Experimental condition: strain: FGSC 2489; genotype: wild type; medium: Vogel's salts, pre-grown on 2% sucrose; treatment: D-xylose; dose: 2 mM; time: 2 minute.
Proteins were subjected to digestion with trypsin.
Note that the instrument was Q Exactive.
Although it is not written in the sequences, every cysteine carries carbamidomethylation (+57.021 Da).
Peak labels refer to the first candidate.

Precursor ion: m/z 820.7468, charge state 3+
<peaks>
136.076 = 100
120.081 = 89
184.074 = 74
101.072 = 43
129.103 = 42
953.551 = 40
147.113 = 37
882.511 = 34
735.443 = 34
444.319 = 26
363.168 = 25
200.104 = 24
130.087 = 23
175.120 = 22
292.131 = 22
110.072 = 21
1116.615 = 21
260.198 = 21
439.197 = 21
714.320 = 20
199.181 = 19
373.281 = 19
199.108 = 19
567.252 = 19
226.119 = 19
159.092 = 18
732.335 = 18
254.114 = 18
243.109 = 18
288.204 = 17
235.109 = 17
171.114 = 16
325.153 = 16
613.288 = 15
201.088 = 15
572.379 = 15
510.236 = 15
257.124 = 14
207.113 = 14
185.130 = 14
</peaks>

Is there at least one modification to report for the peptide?
No modification to report.

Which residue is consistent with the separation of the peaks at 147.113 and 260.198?
The observed gap, 113.085, agrees with the residue mass of leucine or isoleucine (L/I), 113.084.

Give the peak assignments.
m/z 147.113: y1 +K
m/z 260.198: y2 +L
m/z 373.281: y3 +L
m/z 444.319: y4 +A
m/z 572.379: y5 +Q
m/z 735.443: y6 +Y
m/z 882.511: y7 +F
m/z 953.551: y8 +A
m/z 1116.615: y9 +Y
m/z 201.088: b2 +EA
m/z 732.335: b7
m/z 129.103: y1-H2O
m/z 130.087: y1-NH3
m/z 254.114: b3-H2O
m/z 325.153: b4-H2O
m/z 439.197: b5-H2O
m/z 567.252: b6-H2O
m/z 714.320: b7-H2O
m/z 171.114: internal PT-CO
m/z 185.130: internal AL
m/z 199.108: internal PT
m/z 200.104: internal AQ
m/z 207.113: internal YA-CO
m/z 235.109: internal YA
m/z 243.109: internal NQ
m/z 257.124: internal AAN
m/z 292.131: internal QY
m/z 363.168: internal AQY
m/z 510.236: internal QYAF
m/z 101.072: immonium Q
m/z 120.081: immonium F
m/z 136.076: immonium Y

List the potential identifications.
EAAANQFPTSAGAQYAFYQALLK
Estimated probability: 0.99

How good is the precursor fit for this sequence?
Theoretical m/z = 820.7447, thus error = +2.6 ppm.

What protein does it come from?
Intermembrane space AAA protease IAP-1 (iap-1, Q1K519), residues 182 to 204.